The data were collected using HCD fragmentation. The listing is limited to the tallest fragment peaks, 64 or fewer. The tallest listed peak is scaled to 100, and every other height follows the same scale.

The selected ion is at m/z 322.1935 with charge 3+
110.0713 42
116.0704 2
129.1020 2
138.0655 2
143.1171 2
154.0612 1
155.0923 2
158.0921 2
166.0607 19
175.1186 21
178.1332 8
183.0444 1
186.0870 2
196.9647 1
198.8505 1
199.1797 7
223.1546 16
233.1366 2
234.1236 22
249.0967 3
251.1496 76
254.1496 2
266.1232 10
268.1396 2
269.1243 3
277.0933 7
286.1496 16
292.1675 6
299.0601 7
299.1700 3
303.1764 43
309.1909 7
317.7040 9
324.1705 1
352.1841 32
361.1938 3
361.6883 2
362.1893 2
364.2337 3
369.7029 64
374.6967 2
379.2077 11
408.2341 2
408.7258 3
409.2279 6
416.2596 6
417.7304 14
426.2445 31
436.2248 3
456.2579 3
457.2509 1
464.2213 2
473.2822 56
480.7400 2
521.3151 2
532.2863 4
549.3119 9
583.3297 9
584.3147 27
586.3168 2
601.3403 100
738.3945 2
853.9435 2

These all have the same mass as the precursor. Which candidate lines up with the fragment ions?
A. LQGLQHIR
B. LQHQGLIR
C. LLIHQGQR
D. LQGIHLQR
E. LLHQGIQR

Option E. b and y ions matched in the spectrum: 3 for A, 3 for B, 5 for C, 6 for D and 10 for E.

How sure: very high, 99%
Explained peaks: 601.3403 y5, 251.1496 LH internal, 369.7029 y6 2+, 473.2822 y4, 303.1764 y2, 110.0713 imm H, 426.2445 y7 2+, 584.3147 y5-NH3, 175.1186 y1, 223.1546 LH-CO internal, 286.1496 y2-NH3, 417.7304 y7-NH3 2+, 379.2077 LHQ internal, 266.1232 HQ internal, 549.3119 b5, 199.1797 a2, 416.2596 y3, 532.2863 b5-NH3, 364.2337 b3, 361.1938 y6-NH3 2+, 299.1700 QGI internal, 456.2579 y4-NH3, 738.3945 y6, 521.3151 a5, 186.0870 QG internal, 158.0921 y1-NH3